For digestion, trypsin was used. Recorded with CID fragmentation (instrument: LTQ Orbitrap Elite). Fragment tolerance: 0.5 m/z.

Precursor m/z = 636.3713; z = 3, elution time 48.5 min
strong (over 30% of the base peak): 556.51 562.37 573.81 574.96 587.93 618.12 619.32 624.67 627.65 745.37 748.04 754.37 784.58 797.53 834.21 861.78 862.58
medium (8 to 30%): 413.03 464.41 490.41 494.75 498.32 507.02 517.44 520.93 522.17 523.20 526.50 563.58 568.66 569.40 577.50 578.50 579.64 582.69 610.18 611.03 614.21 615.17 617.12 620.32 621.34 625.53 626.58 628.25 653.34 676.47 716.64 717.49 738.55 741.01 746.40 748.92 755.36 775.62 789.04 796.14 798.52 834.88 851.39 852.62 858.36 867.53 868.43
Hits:
1. GKKVSQALDILTYTNKK, probability 0.99
Elemental formula: C85H147N23O26
Precursor neutral mass: 1906.092 Da
Peak labels: b9++ (464.41); y4 (490.41); b10++ (520.93); y15+++ (574.96); b11++ (577.50); b16+++ (587.93); b6 or b12++ (628.25); y5 (653.34); y13++ (748.04); y6 (754.37); y6 13C (755.36); y14++ (797.53); y15++ (861.78); y7 (867.53); y7 13C (868.43)